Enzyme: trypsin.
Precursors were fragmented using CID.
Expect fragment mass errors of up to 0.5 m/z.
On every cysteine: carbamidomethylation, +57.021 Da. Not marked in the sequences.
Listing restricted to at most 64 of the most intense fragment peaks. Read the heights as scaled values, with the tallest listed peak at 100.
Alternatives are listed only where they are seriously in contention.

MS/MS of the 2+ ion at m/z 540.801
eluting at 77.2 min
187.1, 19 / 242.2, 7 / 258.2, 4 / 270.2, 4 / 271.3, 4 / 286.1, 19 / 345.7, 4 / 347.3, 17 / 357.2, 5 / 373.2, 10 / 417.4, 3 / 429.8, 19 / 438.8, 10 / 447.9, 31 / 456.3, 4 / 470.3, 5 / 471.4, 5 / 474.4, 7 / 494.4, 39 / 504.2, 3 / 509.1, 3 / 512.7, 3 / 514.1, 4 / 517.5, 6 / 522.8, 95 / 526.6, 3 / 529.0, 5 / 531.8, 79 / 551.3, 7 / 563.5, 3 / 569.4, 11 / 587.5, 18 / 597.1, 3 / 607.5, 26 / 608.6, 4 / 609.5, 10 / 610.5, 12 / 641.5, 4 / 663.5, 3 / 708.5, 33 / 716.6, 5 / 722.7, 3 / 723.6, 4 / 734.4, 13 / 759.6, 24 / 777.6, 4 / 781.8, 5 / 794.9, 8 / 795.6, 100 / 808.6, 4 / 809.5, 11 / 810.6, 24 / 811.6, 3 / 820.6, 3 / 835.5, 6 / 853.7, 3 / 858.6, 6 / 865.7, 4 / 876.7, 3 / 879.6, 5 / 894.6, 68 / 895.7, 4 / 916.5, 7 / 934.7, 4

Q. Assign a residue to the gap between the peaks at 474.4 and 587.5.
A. Observed difference: 113.1. Matching residue: leucine or isoleucine (L/I). Residue mass: 113.1.

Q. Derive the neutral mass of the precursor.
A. From (m/z − 1.00728) × 2 we get 1079.587 Da.

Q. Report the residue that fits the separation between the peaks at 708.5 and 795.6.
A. The gap amounts to 87.1; the matching residue is serine (S) at residue mass 87.0.

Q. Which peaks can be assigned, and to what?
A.
  347.3 y3
  494.4 y4
  607.5 y5
  708.5 y6
  795.6 y7
  894.6 y8
  447.9 y8^2
  187.1 b2
  286.1 b3
  373.2 b4
  474.4 b5
  587.5 b6
  734.4 b7
  835.5 b8
  934.7 b9
  777.6 y7-H2O
  438.8 y8-H2O^2
  456.3 b5-H2O
  569.4 b6-H2O
  916.5 b9-H2O
  258.2 a3
  531.8 p-H2O^2
  608.6 y5 M+1
  895.7 y8 M+1

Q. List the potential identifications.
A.
#1 GEVSTLFTVK, probability 0.99

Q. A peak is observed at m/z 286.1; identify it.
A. That peak, m/z 286.1, is b3: the first 3 residues (GEV), charge 1+.

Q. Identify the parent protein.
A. Uncharacterized protein (NWMN_0347, A0A0H3K6W6), residues 38 to 47.